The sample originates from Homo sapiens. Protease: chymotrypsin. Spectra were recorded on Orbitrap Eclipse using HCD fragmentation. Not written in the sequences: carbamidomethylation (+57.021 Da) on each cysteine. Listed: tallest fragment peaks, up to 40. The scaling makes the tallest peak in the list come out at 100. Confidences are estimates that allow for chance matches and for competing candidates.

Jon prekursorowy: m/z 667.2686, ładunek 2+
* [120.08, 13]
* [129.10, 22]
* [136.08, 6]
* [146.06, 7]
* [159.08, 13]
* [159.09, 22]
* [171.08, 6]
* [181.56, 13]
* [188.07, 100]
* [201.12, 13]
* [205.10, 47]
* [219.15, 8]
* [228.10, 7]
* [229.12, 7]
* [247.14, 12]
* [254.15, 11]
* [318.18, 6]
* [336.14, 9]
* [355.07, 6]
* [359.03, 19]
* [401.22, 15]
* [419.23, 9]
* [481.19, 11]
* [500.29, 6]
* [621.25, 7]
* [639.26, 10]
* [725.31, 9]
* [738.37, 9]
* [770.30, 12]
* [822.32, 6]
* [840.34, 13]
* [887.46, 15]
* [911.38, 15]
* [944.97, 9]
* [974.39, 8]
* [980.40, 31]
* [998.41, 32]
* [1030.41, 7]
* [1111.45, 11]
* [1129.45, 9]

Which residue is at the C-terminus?
Residue: tryptophan (W).

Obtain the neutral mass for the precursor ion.
By the relation M = (m/z − 1.00728) × 2, M is 1332.523 Da.

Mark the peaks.
159.08 b2; 159.09 imm. W; 205.10 y1; 228.10 b3-H2O; 336.14 y2; 481.19 internal-PMHD; 725.31 b7; 822.32 b8-H2O; 840.34 b8; 911.38 b9; 974.39 y8; 980.40 b10-H2O; 998.41 b10; 1111.45 b11-H2O; 1129.45 b11

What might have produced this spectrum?
- TGSNPMHDASMW - very strong

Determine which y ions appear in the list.
y1, y2 and y8.

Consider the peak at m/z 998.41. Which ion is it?
The ion observed at m/z 998.41 is b10. It represents the first 10 residues (TGSNPMHDAS), charge 1+.

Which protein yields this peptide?
Threonine synthase-like 1 (THNSL1, Q8IYQ7), residues 132 to 143.